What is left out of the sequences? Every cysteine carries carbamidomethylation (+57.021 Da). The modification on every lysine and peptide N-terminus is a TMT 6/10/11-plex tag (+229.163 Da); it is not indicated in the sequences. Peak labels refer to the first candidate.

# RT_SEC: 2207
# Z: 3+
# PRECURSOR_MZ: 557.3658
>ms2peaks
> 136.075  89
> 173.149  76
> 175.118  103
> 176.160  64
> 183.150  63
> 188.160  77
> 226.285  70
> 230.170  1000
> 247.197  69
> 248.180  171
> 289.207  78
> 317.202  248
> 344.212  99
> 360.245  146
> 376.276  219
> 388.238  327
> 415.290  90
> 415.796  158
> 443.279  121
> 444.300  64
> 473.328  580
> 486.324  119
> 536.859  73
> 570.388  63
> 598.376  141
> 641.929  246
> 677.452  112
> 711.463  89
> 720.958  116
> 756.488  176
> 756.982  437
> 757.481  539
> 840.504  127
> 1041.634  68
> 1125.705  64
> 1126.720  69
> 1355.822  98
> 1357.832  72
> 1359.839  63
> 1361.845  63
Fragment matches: 376.276 y1 +K | 473.328 y2 +P | 415.796 y3^2+ +K | 536.859 y5^2+ +LE | 641.929 y7^2+ +PI | 677.452 y8^2+ +A | 317.202 b1 +S | 388.238 b2 +A | 598.376 b4 +PI | 711.463 b5 +L | 840.504 b6 +E | 289.207 a1 | 360.245 a2 | 230.170 intact tag
Peptide: SAPILEKPK (confidence 0.99)
Mass error: +0.5 ppm
Share of listed intensity explained: 53%
Bonds covered: 7 of 8
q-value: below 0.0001
Protein match: WAS/WASL-interacting protein family member 2 (WIPF2, Q8TF74)
Residues: 60-68
Stretches of unproven order: P3-I4

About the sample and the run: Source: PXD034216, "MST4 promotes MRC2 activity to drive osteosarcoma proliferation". The sample was sourced from Homo sapiens. Protein digestion was performed with trypsin. The mass spectrometer used was Orbitrap Fusion, with HCD as the fragmentation method.